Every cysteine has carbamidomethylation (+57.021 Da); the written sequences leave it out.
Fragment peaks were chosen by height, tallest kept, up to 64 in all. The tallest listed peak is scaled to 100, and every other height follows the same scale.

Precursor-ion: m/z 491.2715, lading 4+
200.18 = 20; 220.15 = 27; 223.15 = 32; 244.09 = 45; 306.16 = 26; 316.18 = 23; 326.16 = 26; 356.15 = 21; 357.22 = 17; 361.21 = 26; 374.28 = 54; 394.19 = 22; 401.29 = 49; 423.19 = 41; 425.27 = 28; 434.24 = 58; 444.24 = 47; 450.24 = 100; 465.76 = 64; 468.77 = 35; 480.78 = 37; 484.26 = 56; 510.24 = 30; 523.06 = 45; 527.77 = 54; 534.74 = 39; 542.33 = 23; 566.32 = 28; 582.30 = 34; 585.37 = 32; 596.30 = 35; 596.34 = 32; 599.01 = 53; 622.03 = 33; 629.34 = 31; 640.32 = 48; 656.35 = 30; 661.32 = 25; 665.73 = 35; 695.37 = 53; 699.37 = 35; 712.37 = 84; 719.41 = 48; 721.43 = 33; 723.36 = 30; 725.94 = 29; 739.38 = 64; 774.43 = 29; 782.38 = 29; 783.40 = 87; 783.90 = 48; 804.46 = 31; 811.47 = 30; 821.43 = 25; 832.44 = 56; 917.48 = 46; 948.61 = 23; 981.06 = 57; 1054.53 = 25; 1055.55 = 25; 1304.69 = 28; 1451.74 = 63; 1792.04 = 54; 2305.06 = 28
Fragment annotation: {"401.29": "y3", "585.37": "y5", "917.48": "y7", "1054.53": "y8", "527.77": "y8²⁺", "596.30": "y9²⁺", "1304.69": "y10", "1451.74": "y11", "783.40": "y12²⁺", "450.24": "y7-H2O²⁺"}
Proposed sequence: GLLINFIHHNW(+31.99)PSLLR [0.90]
Chemical formula: C92H140N26O22
Explained intensity: 21%
Backbone bonds with an ion: 8 of 15
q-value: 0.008
From protein: DNA topoisomerase 2-alpha (Top2a, Q01320)
Residues: 550-565
Organism: Mus musculus

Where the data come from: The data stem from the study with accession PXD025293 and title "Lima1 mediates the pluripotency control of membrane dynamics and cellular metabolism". The sample material stems from Mus musculus. Experimental condition: treatment: proximity-dependent biotinylation of Lima1 interactors; extract: anti-biotin antibody enrichment of biotinylated peptides. For digestion, trypsin was used. Tandem mass spectra were obtained on timsTOF Pro. Peaks come from MaxQuant's processed lists, in which most multiply charged fragments are given as 1+.